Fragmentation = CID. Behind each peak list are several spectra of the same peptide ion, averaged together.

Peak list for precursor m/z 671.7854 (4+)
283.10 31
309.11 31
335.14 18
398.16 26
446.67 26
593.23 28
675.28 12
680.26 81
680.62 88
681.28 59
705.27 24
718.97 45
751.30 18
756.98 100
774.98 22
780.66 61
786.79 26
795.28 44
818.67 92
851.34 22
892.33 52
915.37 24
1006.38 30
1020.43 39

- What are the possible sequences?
  1. ETNANDPLEKYC[Carbamidomethyl]KDNPDSEEC[Carbamidomethyl]R - secure, 99%

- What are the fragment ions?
  335.14 = y2 | 398.16 = b4-H2O | 446.67 = y7^2 | 593.23 = y4 | 680.26 = y5 | 680.62 = y16^3 | 705.27 = y11^2 | 718.97 = y17^3 | 756.98 = y18^3 | 780.66 = y19^3 | 786.79 = y12^2 | 795.28 = y6 | 818.67 = y20^3 | 892.33 = y7 | 915.37 = y14^2 | 1006.38 = y8 | 1020.43 = y16^2

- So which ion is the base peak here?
  The peak at m/z 756.98 comes from y18^3, that is, the last 18 residues (NDPLEKYCKDNPDSEECR), charge 3+.

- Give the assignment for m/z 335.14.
  The peak at m/z 335.14 is assigned to y2, which represents the last 2 residues (CR), charge 1+.

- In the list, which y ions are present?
  y2, y4, y5, y6, y7, y8, y11, y12, y14, y16, y17, y18, y19 and y20.